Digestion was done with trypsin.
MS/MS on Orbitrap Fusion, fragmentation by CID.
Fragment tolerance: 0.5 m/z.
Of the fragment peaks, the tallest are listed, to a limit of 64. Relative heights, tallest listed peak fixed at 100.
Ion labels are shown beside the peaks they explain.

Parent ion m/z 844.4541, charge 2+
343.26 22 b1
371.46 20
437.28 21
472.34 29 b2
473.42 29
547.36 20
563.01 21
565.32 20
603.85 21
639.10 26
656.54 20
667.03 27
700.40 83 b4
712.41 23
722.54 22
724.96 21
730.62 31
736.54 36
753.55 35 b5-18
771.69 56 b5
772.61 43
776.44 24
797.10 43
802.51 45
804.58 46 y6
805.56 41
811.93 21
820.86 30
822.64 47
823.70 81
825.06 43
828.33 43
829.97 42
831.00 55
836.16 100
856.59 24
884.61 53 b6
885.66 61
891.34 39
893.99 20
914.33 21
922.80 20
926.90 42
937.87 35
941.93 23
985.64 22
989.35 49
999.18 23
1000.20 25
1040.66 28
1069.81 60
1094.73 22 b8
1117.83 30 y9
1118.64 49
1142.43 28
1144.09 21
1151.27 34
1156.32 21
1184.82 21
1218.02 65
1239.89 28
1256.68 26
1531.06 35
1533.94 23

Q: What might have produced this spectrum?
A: [TMT6plex]-LEVEALPLQMC[Carbamidomethyl]R (98%)

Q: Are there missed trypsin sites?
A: The peptide contains none.

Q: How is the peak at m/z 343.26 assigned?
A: For m/z 343.26, the assignment is b1: the first residue (L), charge 1+.